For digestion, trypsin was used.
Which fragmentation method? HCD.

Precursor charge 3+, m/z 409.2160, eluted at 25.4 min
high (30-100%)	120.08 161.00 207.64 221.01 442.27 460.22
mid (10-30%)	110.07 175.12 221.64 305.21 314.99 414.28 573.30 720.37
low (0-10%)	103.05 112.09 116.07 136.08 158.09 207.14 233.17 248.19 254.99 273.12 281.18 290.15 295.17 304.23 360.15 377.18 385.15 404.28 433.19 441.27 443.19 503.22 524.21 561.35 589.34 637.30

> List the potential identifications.
(tmtpro)-HFLM(ox)SDR
How sure: 99%

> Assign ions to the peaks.
110.07	immonium H
112.09	immonium R-NH3
120.08	immonium F
158.09	y1-NH3
175.12	y1
221.64	b1²⁺
273.12	y2-NH3
290.15	y2
295.17	b2²⁺
305.21	intact tag
360.15	y3-NH3
377.18	y3
414.28	a1
442.27	b1
460.22	y4-CH4SO
524.21	y4
561.35	a2
573.30	y5-CH4SO
589.34	b2
637.30	y5
720.37	y6-CH4SO

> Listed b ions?
b1 and b2.